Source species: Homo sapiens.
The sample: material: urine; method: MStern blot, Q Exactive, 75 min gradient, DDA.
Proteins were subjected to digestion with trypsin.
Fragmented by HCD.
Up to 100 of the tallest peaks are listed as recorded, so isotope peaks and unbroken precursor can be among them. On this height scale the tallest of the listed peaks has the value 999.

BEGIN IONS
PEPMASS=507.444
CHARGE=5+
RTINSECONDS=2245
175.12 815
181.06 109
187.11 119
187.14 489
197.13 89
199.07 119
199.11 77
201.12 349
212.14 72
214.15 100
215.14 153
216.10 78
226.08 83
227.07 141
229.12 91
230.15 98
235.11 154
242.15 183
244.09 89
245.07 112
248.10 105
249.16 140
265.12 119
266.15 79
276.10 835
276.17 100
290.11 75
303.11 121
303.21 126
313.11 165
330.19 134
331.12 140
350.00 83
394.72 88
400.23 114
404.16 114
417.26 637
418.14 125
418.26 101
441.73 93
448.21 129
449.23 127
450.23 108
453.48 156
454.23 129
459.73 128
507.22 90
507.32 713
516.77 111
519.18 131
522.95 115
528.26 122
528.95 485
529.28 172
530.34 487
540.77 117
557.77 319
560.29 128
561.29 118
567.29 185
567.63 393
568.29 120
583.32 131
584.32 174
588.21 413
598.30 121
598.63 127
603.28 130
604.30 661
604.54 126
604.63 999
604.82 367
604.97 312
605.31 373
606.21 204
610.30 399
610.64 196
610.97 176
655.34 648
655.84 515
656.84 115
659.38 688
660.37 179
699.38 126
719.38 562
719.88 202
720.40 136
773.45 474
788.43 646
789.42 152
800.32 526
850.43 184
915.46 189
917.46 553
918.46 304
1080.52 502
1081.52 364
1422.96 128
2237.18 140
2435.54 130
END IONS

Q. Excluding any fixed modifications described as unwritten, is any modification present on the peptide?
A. Yes. Present: carbamylation on the N-terminus.

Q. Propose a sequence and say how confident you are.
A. (+43.01)-TMQDSVEDFKTKYEEEINKR - 0.99

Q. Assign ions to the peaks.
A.
* 175.12 = y1
* 187.11 = internal SV
* 201.12 = internal VE-CO
* 212.14 = internal KT-H2O
* 216.10 = internal QD-CO
* 227.07 = internal ED-H2O
* 229.12 = internal VE
* 230.15 = internal KT
* 244.09 = internal QD
* 245.07 = internal ED
* 248.10 = a2
* 276.10 = b2
* 276.17 = internal FK
* 303.21 = y2
* 313.11 = internal QDS-H2O
* 330.19 = y5++
* 331.12 = internal QDS
* 394.72 = y6++
* 400.23 = y3-NH3
* 404.16 = b3
* 417.26 = y3
* 418.26 = y3 M+1
* 519.18 = b4
* 528.95 = y12+++
* 529.28 = y12+++ M+1
* 530.34 = y4
* 540.77 = y8++
* 567.29 = y13+++
* 588.21 = b5-H2O
* 604.82 = y9++
* 606.21 = b5
* 610.30 = y14+++
* 610.64 = y14+++ M+1
* 610.97 = y14+++ M+2
* 655.34 = y10++
* 655.84 = y10++ M+1
* 659.38 = y5
* 719.38 = y11++
* 719.88 = y11++ M+1
* 788.43 = y6
* 789.42 = y6 M+1
* 850.43 = y13++
* 917.46 = y7
* 918.46 = y7 M+1
* 1080.52 = y8
* 1081.52 = y8 M+1

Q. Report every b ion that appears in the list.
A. b2, b3, b4 and b5.

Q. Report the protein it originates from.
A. Keratin, type II cytoskeletal 4 (KRT4, P19013), residues 215 to 234.

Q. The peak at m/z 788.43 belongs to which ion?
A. The ion observed at m/z 788.43 is y6. It represents the last 6 residues (EEINKR), charge 1+.